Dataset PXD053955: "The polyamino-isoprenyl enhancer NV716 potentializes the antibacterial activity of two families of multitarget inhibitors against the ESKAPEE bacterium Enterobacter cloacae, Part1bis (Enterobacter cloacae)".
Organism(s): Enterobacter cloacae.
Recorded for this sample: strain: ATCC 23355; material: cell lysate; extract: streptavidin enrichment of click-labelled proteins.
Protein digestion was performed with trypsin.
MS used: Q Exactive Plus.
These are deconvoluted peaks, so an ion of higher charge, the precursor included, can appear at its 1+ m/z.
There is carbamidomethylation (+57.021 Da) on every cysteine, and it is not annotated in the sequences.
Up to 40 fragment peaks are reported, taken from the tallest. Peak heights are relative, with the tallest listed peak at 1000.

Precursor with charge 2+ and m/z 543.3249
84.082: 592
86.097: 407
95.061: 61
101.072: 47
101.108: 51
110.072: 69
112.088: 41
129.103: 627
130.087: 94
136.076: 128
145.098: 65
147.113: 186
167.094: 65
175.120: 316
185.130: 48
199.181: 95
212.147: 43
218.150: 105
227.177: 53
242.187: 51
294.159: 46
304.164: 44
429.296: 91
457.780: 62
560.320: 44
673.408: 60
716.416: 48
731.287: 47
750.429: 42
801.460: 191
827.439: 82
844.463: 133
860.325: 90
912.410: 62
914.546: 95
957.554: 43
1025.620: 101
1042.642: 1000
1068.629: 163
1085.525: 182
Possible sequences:
* KLQIK(carb)QER (50%)
* something else (50%)
Measured neutral mass: 1084.635 Da
Peak assignments: 175.120 y1, 304.164 y2, 716.416 y5, 844.463 y6, 957.554 y7, 242.187 b2, 827.439 y6-17, 101.108 a1, 84.082 immonium K-17, 86.097 immonium L/I, 101.072 immonium Q, 112.088 immonium R-17